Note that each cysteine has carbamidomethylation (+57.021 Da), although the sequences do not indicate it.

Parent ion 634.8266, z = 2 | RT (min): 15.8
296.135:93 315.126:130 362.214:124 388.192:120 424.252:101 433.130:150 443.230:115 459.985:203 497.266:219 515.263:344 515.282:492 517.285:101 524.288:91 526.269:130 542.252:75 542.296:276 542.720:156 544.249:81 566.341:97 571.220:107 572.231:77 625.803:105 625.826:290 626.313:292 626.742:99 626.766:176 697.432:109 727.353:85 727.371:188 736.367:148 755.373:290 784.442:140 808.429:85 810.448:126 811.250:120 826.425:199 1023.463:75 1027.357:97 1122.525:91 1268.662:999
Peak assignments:
- 515.28: y5
- 727.37: y7
- 826.43: y8
- 315.13: b3
- 443.23: b4
- 542.30: b5
- 1023.46: b10
- 1122.53: b11
- 497.27: y5-H2O
- 808.43: y8-H2O
- 524.29: b5-H2O
- 736.37: b7-H2O
- 625.83: parent-H2O 2+
- 626.31: parent-NH3 2+
Rank 1: EGQKVPDPGDVK
Conf.: near certain
Alternative assignments: none close
Modifications: none | Formula: C54H89N15O20 | Calculated monoisotopic mass: 1267.6408 Da | Error: -1.7 ppm | Explained intensity: 38% | Backbone bonds with an ion: 6 of 11 | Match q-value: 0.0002 | Protein match: Guanylate cyclase (CCNA_02786, A0A0H3CBG6) | Protein's organism: Caulobacter vibrioides | Stretches of unproven order: E1-Q3, P6-D7, P8-D10

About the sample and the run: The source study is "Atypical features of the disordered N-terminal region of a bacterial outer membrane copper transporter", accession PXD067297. The sample under study is from Caulobacter vibrioides NA1000. Cleavage enzyme: trypsin. The mass spectrometer used for acquisition was timsTOF Pro.